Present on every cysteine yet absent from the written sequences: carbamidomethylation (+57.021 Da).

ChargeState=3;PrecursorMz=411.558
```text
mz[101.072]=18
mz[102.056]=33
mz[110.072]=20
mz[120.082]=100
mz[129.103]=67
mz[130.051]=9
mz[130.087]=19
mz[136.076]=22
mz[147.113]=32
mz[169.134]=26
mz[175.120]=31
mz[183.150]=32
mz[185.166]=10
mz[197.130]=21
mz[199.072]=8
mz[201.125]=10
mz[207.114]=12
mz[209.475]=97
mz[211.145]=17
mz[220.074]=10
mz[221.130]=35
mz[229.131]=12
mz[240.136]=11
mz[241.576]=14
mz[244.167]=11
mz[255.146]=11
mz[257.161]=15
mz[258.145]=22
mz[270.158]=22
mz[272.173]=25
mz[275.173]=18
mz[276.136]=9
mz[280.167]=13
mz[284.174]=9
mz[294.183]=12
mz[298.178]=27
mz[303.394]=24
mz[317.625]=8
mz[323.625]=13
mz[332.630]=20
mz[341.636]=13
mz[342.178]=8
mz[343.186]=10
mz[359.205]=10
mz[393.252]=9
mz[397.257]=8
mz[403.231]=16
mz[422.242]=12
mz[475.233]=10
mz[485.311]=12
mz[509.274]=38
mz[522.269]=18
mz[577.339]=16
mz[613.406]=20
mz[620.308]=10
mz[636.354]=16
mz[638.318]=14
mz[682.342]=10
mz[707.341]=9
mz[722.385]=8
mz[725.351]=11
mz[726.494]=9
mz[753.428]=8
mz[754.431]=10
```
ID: IPVTPSESFQK
P(correct): 99%
Modified residues: none
Formula: C56H89N13O18
Calculated mass: 1231.6449 Da
Bond coverage: 7 of 10
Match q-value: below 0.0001
Protein: Glutamate dehydrogenase, mitochondrial (Gdh, P54385)
Location: 490-500
Residues whose order the peaks leave open: I1-P2, V3-P5
Peak assignments: F immonium (120.082); y1-H2O (129.103); y4 (509.274); E immonium (102.056); y1 (147.113); a2 (183.150); int(PVT) (298.178); y2-NH3 (258.145); y1-NH3 (130.087); y2 (275.173); Q immonium (101.072); b2 (211.145); b6-H2O (577.339); y2-H2O (257.161); y5 (638.318); int(PVT-H2O) (280.167); y3 (422.242); y6 (725.351); y5-H2O (620.308); b4-H2O (393.252); y6-H2O (707.341)

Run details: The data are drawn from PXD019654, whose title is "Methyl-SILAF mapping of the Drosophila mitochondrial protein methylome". Origin (species): Drosophila melanogaster. Cleaved with trypsin. These are HCD spectra.